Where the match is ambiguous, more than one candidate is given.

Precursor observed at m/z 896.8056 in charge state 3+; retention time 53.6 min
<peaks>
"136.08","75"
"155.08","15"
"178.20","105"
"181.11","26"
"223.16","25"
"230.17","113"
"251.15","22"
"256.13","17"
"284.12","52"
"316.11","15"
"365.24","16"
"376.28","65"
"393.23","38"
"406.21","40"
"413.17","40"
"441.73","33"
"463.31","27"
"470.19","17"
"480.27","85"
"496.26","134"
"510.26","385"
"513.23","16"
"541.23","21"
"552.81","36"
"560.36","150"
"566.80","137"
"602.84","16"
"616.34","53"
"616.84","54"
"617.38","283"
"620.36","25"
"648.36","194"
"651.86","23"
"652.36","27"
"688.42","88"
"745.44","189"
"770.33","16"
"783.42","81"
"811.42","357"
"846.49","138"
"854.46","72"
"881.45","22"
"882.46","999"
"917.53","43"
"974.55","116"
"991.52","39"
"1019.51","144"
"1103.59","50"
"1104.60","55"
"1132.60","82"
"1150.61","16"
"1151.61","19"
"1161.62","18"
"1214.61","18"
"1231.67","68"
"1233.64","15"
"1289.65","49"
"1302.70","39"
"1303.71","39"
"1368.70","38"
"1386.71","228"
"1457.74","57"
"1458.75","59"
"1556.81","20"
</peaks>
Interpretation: (tmt)-YSPAYAHLVAPGEEGATGAGPSK(tmt) - 99%
Chemical formula: C115[13C]8H188N28[15N]2O37
Calculated mass: 2687.3961 Da
Precursor error: -0.4 ppm
Bond coverage: 20 of 22
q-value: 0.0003
Protein: Peroxisomal targeting signal 1 receptor (Pex5, O09012)
Location: 434-456
Protein's organism: Mus musculus
Observed mass: 2687.395 Da
Order taken from the database: P3-A4, G12-E13
Peak identities:
<peaks>
"136.08","75" (Y immonium)
"155.08","15" (PG internal)
"178.20","105" (?)
"181.11","26" (?)
"223.16","25" (y2-H2O^2)
"230.17","113" (tag ion)
"251.15","22" (HL internal)
"256.13","17" (SPA internal)
"284.12","52" (PGE internal)
"316.11","15" (GEE internal)
"365.24","16" (a1)
"376.28","65" (y1)
"393.23","38" (b1)
"406.21","40" (?)
"413.17","40" (PGEE internal)
"441.73","33" (?)
"463.31","27" (y2)
"470.19","17" (PGEEG internal)
"480.27","85" (b2)
"496.26","134" (?)
"510.26","385" (b7^2)
"513.23","16" (?)
"541.23","21" (PGEEGA internal)
"552.81","36" (?)
"560.36","150" (y3)
"566.80","137" (b8^2)
"602.84","16" (?)
"616.34","53" (b9^2)
"616.84","54" (b9^2 iso1)
"617.38","283" (y4)
"620.36","25" (a4)
"648.36","194" (b4)
"651.86","23" (b10^2)
"652.36","27" (b10^2 iso1)
"688.42","88" (y5)
"745.44","189" (y6)
"770.33","16" (?)
"783.42","81" (a5)
"811.42","357" (b5)
"846.49","138" (y7)
"854.46","72" (a6)
"881.45","22" (?)
"882.46","999" (b6)
"917.53","43" (y8)
"974.55","116" (y9)
"991.52","39" (a7)
"1019.51","144" (b7)
"1103.59","50" (y10)
"1104.60","55" (a8)
"1132.60","82" (b8)
"1150.61","16" (?)
"1151.61","19" (?)
"1161.62","18" (?)
"1214.61","18" (?)
"1231.67","68" (b9)
"1233.64","15" (?)
"1289.65","49" (y12)
"1302.70","39" (b10)
"1303.71","39" (b10 iso1)
"1368.70","38" (y13-H2O)
"1386.71","228" (y13)
"1457.74","57" (y14)
"1458.75","59" (y14 iso1)
"1556.81","20" (y15)
</peaks>

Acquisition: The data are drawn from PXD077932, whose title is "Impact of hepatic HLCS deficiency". Organism of origin: Mus musculus. Conditions of this sample: run type: fraction series; material: liver; genotype: Hlcs floxed; time: 24 h fasted; tmt mix: eGFP-injected control and iCre-injected Hlcs liver knockout; fraction: 3. Digested with trypsin. Fragmentation: HCD; instrument: Orbitrap Fusion Lumos.